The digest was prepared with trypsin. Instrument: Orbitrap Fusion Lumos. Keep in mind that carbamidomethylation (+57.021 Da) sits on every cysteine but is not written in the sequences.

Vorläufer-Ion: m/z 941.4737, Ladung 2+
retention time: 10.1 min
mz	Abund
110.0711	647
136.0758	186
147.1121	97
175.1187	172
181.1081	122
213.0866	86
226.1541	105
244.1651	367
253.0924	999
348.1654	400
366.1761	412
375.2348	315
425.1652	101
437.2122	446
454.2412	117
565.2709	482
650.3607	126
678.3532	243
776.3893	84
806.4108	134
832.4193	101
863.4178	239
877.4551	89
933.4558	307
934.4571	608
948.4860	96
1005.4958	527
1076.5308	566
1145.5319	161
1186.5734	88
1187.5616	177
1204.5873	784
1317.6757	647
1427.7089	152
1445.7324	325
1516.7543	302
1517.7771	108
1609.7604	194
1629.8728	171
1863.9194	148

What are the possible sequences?
HDLAQLQAAASSAQDLSR, probability 0.99

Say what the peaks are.
110.0711 -> immonium H, 175.1187 -> y1, 253.0924 -> b2, 348.1654 -> b3-18, 366.1761 -> b3, 375.2348 -> y3, 437.2122 -> b4, 565.2709 -> b5, 650.3607 -> a6, 678.3532 -> b6, 776.3893 -> y7, 806.4108 -> b7, 863.4178 -> y8, 877.4551 -> b8, 934.4571 -> y9, 948.4860 -> b9, 1005.4958 -> y10, 1076.5308 -> y11, 1186.5734 -> y12-18, 1187.5616 -> y12-17, 1204.5873 -> y12, 1317.6757 -> y13, 1427.7089 -> y14-18, 1445.7324 -> y14, 1516.7543 -> y15

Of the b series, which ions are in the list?
b2, b3, b4, b5, b6, b7, b8 and b9.